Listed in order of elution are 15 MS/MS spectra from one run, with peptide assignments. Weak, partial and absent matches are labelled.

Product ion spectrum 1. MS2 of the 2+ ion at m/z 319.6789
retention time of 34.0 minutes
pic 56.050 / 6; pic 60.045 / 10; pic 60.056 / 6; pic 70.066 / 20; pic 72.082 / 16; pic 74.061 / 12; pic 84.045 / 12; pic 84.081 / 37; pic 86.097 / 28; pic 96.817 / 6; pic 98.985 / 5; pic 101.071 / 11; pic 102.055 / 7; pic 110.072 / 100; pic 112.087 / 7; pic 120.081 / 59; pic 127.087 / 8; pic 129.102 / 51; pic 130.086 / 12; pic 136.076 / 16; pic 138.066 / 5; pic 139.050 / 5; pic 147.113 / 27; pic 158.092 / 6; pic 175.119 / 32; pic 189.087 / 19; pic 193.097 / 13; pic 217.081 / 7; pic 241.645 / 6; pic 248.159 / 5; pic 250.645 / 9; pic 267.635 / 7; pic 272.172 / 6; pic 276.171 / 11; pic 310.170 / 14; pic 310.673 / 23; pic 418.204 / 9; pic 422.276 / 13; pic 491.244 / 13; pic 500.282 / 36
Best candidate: unidentified
Precursor neutral mass: 637.343 Da

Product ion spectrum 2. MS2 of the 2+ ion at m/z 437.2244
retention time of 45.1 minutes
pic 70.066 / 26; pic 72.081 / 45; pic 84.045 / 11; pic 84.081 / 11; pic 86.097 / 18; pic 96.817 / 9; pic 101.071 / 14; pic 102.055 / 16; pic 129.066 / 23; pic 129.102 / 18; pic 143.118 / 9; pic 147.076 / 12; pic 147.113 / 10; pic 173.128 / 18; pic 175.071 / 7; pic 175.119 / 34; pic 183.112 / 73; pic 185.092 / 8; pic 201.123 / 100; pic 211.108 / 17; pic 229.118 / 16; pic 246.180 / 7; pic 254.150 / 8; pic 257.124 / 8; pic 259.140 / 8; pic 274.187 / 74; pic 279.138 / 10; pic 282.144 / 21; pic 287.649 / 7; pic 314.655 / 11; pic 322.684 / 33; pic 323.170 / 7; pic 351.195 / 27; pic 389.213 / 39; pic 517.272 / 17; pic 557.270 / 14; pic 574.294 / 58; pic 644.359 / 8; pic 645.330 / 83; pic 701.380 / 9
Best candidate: EVAGQDVR - 0.95
Elemental formula: C35H60N12O14 | Precursor neutral mass: 872.434 Da
Fragment assignments:
y(1) +R	175.12
y(2) +V	274.19
y(3) +D	389.21
y(4) +Q	517.27
y(4) 2+	259.14
y(5) +G	574.29
y(5) 2+	287.65
y(6) +A	645.33
y(6) 2+	323.17
b(2) +EV	229.12
y(5)-NH3	557.27
y(5)-NH3 2+	279.14
y(6)-NH3 2+	314.66
b(2)-H2O	211.11
b(3)-H2O	282.14
a(1)	102.06
a(2)	201.12
int AG	129.07
int AGQ	257.12
Imm-V	72.08
Imm-E-H2O	84.05
Imm-Q	101.07

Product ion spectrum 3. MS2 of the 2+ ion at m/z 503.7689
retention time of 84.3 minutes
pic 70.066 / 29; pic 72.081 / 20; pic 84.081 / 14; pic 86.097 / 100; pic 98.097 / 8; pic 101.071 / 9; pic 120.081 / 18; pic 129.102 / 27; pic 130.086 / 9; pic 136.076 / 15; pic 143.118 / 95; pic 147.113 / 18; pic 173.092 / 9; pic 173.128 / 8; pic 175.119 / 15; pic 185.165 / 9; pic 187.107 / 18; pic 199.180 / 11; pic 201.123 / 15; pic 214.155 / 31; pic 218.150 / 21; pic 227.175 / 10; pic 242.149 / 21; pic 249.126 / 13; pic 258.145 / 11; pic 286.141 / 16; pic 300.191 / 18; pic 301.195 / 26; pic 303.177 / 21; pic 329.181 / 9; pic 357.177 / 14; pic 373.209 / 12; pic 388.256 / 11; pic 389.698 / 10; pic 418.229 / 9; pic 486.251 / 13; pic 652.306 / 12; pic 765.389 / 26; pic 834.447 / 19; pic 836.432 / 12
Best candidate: no peptide assigned
Precursor neutral mass: 1005.523 Da

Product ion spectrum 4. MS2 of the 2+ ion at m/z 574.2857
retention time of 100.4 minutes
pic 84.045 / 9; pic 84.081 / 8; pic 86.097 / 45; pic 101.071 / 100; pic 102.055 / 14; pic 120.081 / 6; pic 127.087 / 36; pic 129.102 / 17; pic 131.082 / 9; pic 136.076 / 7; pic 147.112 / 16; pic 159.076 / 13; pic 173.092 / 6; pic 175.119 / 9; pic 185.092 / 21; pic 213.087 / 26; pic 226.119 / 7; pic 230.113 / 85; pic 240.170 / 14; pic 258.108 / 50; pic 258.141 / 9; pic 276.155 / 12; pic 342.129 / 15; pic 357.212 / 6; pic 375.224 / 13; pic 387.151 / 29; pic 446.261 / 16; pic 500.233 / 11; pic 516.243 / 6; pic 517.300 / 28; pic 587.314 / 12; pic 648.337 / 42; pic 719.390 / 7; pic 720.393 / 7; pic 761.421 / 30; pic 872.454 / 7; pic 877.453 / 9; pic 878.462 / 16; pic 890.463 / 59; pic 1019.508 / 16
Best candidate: no confident match
Precursor neutral mass: 1146.557 Da

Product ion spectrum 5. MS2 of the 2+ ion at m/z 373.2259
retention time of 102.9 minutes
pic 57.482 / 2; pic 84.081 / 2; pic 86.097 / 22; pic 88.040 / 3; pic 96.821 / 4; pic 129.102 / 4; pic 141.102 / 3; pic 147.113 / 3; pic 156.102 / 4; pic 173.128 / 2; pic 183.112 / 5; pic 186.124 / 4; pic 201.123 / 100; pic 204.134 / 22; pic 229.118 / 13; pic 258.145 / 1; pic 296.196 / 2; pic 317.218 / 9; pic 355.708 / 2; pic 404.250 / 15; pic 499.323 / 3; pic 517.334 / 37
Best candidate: DILSIGK - 0.90
Elemental formula: C33H60N8O11 | Precursor neutral mass: 744.437 Da
Fragment assignments:
y(1) +K	147.11
y(2) +G	204.13
y(3) +I	317.22
y(4) +S	404.25
y(5) +L	517.33
b(2) +DI	229.12
y(1)-H2O	129.10
y(2)-H2O	186.12
y(5)-H2O	499.32
a(1)	88.04
a(2)	201.12
int SIG	258.15
Imm-K-NH3	84.08
Imm-L/I	86.10

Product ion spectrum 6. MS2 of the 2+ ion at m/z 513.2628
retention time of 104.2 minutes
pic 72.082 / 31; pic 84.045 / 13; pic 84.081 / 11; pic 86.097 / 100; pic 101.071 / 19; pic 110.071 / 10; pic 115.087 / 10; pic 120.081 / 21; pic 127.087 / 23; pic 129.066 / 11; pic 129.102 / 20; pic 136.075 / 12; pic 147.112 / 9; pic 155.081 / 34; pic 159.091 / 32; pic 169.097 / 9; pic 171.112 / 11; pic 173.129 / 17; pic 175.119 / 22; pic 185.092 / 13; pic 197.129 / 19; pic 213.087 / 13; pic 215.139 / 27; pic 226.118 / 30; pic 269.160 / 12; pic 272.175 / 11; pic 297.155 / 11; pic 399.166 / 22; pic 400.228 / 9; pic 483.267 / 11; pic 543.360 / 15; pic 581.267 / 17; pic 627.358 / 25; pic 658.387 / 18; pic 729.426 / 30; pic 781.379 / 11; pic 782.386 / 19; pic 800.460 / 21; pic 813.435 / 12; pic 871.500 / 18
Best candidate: DPWINAPGR - 0.60
Precursor neutral mass: 1024.511 Da
Fragment assignments:
y(1) +R	175.12
y(4) +APG	400.23
y(6) +IN	627.36
y(7) +W	813.44
b(2) +DP	213.09
b(3) +W	399.17
a(2)	185.09
int APG	226.12
Imm-L/I	86.10
Imm-W	159.09

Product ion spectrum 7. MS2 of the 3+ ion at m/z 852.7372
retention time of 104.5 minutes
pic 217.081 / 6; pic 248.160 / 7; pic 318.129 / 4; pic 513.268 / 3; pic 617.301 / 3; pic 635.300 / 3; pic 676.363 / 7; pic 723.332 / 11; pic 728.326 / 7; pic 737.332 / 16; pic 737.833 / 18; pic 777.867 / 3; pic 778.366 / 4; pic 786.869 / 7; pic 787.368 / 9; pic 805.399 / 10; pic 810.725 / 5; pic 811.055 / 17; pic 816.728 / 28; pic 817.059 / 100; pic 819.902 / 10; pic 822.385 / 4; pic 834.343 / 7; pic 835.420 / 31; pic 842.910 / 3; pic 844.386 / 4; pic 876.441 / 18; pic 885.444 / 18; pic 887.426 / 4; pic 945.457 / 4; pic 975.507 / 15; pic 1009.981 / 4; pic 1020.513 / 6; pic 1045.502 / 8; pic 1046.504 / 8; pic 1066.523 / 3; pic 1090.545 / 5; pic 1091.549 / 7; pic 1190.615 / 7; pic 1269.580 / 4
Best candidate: no peptide assigned
Precursor neutral mass: 2555.190 Da

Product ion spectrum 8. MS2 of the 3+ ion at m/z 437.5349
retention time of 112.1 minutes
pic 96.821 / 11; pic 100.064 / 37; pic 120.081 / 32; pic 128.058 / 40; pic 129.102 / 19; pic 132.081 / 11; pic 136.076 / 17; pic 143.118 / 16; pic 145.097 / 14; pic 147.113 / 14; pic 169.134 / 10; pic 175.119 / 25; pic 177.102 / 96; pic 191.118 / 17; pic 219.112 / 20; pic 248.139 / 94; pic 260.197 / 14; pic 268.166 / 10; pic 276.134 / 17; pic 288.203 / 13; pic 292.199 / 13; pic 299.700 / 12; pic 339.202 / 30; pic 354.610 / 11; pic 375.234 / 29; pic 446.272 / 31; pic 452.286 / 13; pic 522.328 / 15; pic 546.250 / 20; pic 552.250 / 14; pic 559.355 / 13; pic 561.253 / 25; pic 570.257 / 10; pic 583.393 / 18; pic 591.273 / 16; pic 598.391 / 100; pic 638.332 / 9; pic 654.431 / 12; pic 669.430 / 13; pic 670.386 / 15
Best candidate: unknown
Precursor neutral mass: 1309.583 Da

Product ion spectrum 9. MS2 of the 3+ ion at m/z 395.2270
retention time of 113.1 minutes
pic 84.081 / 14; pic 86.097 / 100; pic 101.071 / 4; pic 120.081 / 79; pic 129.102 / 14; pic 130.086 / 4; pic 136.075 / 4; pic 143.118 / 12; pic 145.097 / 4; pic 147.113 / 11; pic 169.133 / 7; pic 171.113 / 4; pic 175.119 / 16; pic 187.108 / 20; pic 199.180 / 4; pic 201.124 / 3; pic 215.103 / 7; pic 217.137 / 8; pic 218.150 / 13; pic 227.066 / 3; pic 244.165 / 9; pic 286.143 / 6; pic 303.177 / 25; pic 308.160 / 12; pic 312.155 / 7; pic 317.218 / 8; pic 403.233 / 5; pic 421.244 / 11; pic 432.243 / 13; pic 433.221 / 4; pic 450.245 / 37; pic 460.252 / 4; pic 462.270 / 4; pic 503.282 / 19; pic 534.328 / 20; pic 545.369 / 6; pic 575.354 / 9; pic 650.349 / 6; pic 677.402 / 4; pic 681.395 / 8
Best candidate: ISPSKPAELNK - 0.40
Precursor neutral mass: 1182.659 Da
Fragment assignments:
y(1) +K	147.11
y(4) +ELN	503.28
b(2) +IS	201.12
b(7)	681.40
b(9) 2+ +EL	462.27
y(1)-H2O	129.10
y(1)-NH3	130.09
Imm-K-NH3	84.08
Imm-L/I	86.10

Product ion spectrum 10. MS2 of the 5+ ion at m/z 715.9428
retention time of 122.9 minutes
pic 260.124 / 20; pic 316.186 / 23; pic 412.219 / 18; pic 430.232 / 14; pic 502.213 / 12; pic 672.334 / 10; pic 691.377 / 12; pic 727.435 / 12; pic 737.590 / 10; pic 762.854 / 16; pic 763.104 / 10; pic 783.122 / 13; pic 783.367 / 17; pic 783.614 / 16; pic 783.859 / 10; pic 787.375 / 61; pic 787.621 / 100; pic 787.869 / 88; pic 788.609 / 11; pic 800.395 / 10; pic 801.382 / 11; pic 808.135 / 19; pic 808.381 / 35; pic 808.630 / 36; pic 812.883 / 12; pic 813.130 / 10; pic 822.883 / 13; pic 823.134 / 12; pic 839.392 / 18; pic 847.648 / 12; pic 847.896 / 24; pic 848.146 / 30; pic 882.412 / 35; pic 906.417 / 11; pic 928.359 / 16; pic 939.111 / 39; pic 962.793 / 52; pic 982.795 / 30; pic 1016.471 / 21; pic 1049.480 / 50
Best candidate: unknown
Precursor neutral mass: 3574.678 Da

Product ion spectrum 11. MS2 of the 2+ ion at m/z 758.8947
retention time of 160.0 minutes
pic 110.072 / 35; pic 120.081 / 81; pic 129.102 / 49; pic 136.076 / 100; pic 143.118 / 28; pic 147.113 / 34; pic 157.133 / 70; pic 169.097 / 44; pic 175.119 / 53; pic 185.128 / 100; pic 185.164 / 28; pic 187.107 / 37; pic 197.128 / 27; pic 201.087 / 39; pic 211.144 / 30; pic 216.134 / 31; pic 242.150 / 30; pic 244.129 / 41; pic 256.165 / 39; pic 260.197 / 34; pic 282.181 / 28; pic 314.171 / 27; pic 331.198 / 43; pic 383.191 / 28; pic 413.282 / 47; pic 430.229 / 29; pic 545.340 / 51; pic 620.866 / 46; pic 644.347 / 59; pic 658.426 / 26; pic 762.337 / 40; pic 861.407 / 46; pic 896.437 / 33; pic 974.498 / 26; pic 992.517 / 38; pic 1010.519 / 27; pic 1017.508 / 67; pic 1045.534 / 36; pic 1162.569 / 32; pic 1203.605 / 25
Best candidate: AELSVGTAIQEGWR - 0.70
Precursor neutral mass: 1515.775 Da
Fragment assignments:
y(1) +R	175.12
y(7) 2+	430.23
y(9) +GT	1017.51
y(11) +SV	1203.61
b(2) +AE	201.09
b(3) +L	314.17
b(4)-H2O	383.19

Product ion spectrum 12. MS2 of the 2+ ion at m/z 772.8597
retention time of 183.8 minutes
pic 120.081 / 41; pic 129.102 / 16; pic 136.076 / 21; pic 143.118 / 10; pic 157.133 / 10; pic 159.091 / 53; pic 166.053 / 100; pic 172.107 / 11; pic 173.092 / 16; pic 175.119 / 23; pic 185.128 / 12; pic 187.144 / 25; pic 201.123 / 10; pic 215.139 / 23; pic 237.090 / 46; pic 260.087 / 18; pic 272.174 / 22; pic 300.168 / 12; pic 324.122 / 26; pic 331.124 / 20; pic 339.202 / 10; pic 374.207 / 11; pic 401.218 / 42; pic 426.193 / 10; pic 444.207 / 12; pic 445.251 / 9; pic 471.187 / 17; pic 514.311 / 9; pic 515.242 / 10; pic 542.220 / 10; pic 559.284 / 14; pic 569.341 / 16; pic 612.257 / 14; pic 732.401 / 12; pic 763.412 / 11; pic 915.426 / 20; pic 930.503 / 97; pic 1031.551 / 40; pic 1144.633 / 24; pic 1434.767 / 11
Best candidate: not identified
Precursor neutral mass: 1543.705 Da

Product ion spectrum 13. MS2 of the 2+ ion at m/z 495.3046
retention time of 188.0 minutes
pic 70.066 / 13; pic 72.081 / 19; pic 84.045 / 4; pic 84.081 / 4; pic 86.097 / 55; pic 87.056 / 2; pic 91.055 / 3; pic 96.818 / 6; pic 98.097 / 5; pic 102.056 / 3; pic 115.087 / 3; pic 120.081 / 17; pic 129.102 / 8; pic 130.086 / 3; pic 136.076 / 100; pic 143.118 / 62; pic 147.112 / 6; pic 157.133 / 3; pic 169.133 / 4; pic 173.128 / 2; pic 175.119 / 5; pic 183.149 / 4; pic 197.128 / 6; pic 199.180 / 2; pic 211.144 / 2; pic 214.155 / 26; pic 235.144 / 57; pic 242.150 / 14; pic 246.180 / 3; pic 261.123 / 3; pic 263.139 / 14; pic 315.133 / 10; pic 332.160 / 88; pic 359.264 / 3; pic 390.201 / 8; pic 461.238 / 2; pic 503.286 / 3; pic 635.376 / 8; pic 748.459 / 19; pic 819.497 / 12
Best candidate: not identified
Precursor neutral mass: 988.595 Da

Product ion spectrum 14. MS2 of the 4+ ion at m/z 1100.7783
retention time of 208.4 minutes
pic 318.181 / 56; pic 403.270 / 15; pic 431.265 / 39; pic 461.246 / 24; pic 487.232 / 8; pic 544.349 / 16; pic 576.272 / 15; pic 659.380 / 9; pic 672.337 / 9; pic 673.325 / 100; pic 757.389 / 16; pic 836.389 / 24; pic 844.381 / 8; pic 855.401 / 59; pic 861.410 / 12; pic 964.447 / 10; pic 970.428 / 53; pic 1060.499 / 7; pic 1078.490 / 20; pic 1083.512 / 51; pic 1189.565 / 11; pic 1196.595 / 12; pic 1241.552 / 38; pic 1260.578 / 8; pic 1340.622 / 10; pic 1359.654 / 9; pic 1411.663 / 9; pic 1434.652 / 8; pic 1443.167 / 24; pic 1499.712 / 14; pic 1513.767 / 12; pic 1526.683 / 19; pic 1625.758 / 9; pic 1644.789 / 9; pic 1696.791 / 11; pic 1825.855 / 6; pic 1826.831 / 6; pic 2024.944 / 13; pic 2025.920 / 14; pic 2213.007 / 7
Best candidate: no reliable match
Precursor neutral mass: 4399.084 Da

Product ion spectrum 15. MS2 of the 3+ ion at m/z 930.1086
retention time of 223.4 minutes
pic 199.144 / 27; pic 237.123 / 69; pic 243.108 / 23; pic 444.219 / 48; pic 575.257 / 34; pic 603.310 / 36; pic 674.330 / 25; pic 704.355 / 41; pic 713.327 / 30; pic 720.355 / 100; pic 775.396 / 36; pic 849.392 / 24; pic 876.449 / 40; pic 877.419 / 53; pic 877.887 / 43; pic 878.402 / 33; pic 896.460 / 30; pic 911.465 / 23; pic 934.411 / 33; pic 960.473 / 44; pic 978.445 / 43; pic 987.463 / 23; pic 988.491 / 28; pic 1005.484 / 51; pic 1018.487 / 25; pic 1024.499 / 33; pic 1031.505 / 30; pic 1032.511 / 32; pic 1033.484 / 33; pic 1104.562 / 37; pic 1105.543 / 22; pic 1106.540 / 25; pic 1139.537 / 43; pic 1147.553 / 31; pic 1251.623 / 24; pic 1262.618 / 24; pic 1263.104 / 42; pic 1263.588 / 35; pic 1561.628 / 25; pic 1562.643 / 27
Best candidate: TYDTFIGGLHSLYNDLEEPPESYK - 0.75
Precursor neutral mass: 2787.304 Da
Fragment assignments:
y(6)	720.36
y(7) +E	849.39
y(8) +E	978.45
y(18) 2+	1024.50
y(22) 2+	1262.62
b(10)	1105.54
y(17)-NH3 2+	987.46
a(2)	237.12
b(10) 13C	1106.54

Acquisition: Experimental condition: organism: Synechococcus; treatment: cyanophage infection. Cleaved with trypsin. For these measurements the instrument was Q Exactive and fragmentation was done by HCD.